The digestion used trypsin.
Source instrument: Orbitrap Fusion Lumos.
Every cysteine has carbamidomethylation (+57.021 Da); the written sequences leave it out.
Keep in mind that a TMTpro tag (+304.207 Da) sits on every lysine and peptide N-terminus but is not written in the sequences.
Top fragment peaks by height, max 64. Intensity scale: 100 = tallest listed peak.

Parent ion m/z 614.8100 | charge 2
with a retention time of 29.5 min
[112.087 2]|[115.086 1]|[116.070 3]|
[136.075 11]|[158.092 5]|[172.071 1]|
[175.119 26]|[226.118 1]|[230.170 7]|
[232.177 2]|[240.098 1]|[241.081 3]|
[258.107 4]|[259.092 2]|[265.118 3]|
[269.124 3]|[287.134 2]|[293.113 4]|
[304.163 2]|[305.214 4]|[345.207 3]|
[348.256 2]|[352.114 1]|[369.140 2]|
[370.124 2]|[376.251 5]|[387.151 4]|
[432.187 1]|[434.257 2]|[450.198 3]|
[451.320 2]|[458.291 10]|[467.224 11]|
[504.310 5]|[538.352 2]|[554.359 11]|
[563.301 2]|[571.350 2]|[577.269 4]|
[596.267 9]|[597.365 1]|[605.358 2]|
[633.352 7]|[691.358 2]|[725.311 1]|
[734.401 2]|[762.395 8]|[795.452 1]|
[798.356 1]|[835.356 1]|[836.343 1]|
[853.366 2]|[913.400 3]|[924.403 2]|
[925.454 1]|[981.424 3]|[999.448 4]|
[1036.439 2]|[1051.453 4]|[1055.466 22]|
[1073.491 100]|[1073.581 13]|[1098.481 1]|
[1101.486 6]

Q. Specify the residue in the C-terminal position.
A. It is arginine (R).

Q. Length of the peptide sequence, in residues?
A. 7 residues.

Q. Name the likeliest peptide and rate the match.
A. AQEEYER - 99%

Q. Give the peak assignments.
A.
| m/z | ion |
|---|---|
| 175.119 | y1 |
| 467.224 | y3 |
| 136.075 | imm. Y |
| 596.267 | y4 |
| 762.395 | b4 |
| 633.352 | b3 |
| 376.251 | b1 |
| 158.092 | y1-NH3 |
| 504.310 | b2 |
| 305.214 | intact tag |
| 387.151 | int. QEE |
| 450.198 | y3-NH3 |
| 287.134 | y2-NH3 |
| 304.163 | y2 |
| 734.401 | a4 |
| 112.087 | imm. R-NH3 |
| 369.140 | int. QEE-H2O |
| 605.358 | a3 |
| 348.256 | a1 |
| 853.366 | y6 |
| 836.343 | y6-NH3 |
| 925.454 | b5 |
| 725.311 | y5 |
| 835.356 | y6-H2O |

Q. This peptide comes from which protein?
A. Thyroid transcription factor 1-associated protein 26 (Ccdc59, Q8R2N0), residues 171 to 177 (other genes whose proteins hold it: 1).